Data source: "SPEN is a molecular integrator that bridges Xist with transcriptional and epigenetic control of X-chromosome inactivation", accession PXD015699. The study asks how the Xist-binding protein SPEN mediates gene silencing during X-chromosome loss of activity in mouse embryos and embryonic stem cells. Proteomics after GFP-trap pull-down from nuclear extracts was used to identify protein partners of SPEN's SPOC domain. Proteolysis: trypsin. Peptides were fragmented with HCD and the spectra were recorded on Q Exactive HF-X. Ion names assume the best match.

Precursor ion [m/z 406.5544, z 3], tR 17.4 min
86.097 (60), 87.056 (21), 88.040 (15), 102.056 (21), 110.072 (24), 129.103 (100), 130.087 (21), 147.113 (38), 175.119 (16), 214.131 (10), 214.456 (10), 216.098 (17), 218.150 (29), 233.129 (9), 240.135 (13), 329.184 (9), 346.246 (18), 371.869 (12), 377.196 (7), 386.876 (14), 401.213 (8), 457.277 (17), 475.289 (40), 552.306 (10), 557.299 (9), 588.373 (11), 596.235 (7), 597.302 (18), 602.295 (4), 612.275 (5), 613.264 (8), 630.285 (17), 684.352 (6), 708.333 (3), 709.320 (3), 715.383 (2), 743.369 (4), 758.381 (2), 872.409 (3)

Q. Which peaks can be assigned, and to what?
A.
147.113: y1
218.150: y2
346.246: y3
475.289: y4
588.373: y5
552.306: y9^2
630.285: b5
743.369: b6
872.409: b7
129.103: y1-18
130.087: y1-17
457.277: y4-18
612.275: b5-18
613.264: b5-17
87.056: a1
216.098: a2
329.184: int(EKA)
86.097: imm. L/I
102.056: imm. E

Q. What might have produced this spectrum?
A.
1) NERETLEKAK | 99%

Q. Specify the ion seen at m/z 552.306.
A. m/z 552.306, ion y9^2, the last 9 residues (ERETLEKAK), charge 2+.

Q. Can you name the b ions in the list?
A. b5, b6 and b7.

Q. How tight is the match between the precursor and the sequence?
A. Error in ppm: +0.2 (calculated m/z 406.5543).

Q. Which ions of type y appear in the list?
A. y1, y2, y3, y4, y5 and y9.